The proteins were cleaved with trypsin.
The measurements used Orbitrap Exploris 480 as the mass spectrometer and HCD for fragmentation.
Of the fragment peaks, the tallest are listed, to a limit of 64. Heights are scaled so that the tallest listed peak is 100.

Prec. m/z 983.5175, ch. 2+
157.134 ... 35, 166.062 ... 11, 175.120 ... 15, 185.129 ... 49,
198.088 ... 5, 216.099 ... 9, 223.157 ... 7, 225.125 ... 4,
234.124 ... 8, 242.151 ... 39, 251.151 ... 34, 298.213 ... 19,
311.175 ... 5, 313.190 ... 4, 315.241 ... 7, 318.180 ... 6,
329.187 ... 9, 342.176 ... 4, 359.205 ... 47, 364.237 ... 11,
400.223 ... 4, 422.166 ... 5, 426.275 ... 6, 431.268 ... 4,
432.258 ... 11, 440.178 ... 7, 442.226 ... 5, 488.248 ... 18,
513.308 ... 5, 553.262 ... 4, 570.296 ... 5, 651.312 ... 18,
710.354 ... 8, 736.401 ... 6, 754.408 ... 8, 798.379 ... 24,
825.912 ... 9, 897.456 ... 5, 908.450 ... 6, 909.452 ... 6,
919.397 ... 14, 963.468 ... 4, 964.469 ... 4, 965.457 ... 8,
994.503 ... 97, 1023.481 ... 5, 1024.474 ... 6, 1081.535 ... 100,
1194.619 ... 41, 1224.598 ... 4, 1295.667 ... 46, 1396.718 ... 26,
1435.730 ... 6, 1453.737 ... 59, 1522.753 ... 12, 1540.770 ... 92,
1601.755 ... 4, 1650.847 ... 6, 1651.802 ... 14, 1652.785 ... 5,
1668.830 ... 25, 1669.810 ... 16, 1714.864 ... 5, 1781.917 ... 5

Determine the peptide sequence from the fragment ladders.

Precursor (2+) at m/z 983.5175: neutral mass 1965.020 Da.

y ions: C-terminus first, starting mass water plus a proton (19.018):
y1 175.120: +156.102 = R
y3 359.205: +184.085 = perhaps P + S (order unknown)
y4 488.248: +129.043 = E
y5 651.312: +163.064 = Y
y6 798.379: +147.067 = F
y7 897.456: +99.077 = V
y8 994.503: +97.047 = P
y9 1081.535: +87.032 = S
y10 1194.619: +113.084 = L/I
y11 1295.667: +101.048 = T
y12 1396.718: +101.051 = T
y13 1453.737: +57.019 = G
y14 1540.770: +87.033 = S
y15 1668.830: +128.060 = Q
y16 1781.917: +113.087 = L/I
Whole peptide (MH+) minus the last y ion: 184.11 = perhaps A + L/I (order unknown)

b ladder as read from the N-terminus, with a proton (1.007) as the base:
b2 185.129: +184.122 = perhaps A + L/I (order unknown)
b3 298.213: +113.084 = L/I
b4 426.275: +128.062 = Q
b5 513.308: +87.033 = S

So far the sequence reads <gap 184.122>LQSGTTLSPVFYE<gap 184.085>R, with masses in place of the unread parts. Each L may be isoleucine.

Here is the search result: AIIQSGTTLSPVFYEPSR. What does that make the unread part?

184.122: AI, 184.121 by calculation
184.085: PS, 184.085 by calculation
Whole peptide: calculated 1965.021 Da, measured 1965.020.

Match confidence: almost certain
What each peak is:
- a2+, 157.13
- y1+, 175.12
- b2+, 185.13
- int(QS-H2O), 198.09
- int(QS), 216.10
- int(IQ), 242.15
- b3+, 298.21
- y3-NH3+, 342.18
- y3+, 359.21
- b4+, 426.28
- y4+, 488.25
- b5+, 513.31
- y5+, 651.31
- b8-H2O+, 754.41
- y6+, 798.38
- y15-H2O++, 825.91
- y7+, 897.46
- y8+, 994.50
- y9+, 1081.54
- y10+, 1194.62
- y11+, 1295.67
- y12+, 1396.72
- y13-H2O+, 1435.73
- y13+, 1453.74
- y14-H2O+, 1522.75
- y14+, 1540.77
- y15-NH3+, 1651.80
- y15+, 1668.83
- y16+, 1781.92